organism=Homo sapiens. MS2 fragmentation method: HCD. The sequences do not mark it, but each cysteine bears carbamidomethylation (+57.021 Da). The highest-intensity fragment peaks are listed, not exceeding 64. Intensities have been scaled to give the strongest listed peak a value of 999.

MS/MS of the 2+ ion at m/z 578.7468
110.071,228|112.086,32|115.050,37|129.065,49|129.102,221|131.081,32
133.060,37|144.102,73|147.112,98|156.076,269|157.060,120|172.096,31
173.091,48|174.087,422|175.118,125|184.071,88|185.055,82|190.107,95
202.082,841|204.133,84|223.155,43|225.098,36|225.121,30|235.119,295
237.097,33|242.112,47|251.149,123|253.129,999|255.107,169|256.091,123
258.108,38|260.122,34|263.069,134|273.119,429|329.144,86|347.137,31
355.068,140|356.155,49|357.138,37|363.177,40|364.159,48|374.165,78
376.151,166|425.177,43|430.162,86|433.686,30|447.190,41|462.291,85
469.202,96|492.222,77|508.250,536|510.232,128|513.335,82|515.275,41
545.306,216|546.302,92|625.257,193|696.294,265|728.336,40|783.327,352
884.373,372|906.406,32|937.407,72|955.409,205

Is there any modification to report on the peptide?
Nope.

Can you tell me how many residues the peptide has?
The peptide has 11 residues.

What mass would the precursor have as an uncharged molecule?
The calculation (m/z − 1.00728) × 2 returns 1155.479 Da.

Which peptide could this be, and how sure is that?
1. NSATSADEQPH (99%)

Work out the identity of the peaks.
y1 +H 156.076 | y2 +P 253.129 | y4 +EQ 510.232 | y5 +D 625.257 | y6 +A 696.294 | y7 +S 783.327 | y8 +T 884.373 | y9 +A 955.409 | b2 +NS 202.082 | b3 +A 273.119 | b4 +T 374.165 | y2-18 235.119 | y3-18 363.177 | y3-17 364.159 | y4-18 492.222 | y8-18^2 433.686 | y9-18 937.407 | y9-18^2 469.202 | b2-18 184.071 | b2-17 185.055 | b3-18 255.107 | b3-17 256.091 | b4-18 356.155 | b4-17 357.138 | a2 174.087 | int AT 173.091 | int SAT-18 242.112 | int EQ 258.108 | int SAT 260.122 | immonium H 110.071

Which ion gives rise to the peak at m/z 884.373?
m/z 884.373 is labelled y8, which refers to the last 8 residues (TSADEQPH), charge 1+.

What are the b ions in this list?
b2, b3 and b4.

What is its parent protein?
Serine/threonine-protein kinase MARK2 (MARK2, Q7KZI7), residues 39 to 49.